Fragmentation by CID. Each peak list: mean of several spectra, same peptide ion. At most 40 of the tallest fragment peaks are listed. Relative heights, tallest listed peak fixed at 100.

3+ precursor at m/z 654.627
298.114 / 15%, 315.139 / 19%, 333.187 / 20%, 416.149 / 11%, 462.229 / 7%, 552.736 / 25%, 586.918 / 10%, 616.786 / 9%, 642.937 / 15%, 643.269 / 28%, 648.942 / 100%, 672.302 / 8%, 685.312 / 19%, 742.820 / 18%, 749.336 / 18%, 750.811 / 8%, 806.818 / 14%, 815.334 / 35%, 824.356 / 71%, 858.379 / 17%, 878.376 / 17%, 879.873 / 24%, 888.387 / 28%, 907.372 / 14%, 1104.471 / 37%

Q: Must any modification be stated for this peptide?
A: No, nothing to report.

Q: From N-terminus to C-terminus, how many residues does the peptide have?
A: Residues: 15.

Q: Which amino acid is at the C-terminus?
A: The residue is lysine (K).

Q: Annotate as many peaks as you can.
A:
b2-NH3	298.11
b2	315.14
y2	333.19
int(YDH)	416.15
y3	462.23
y9(2+)	552.74
y10(2+)	616.79
p-NH3(3+)	648.94
y11(2+)	685.31
y12(2+)	742.82
y6	749.34
b12(2+)	750.81
b13-NH3(2+)	806.82
b13(2+)	815.33
y13(2+)	824.36
b6	858.38
y7	878.38
y14-NH3(2+)	879.87
y14(2+)	888.39
y9	1104.47

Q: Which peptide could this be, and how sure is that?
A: WQYDHKPEEGTEEWK (firm, 99%)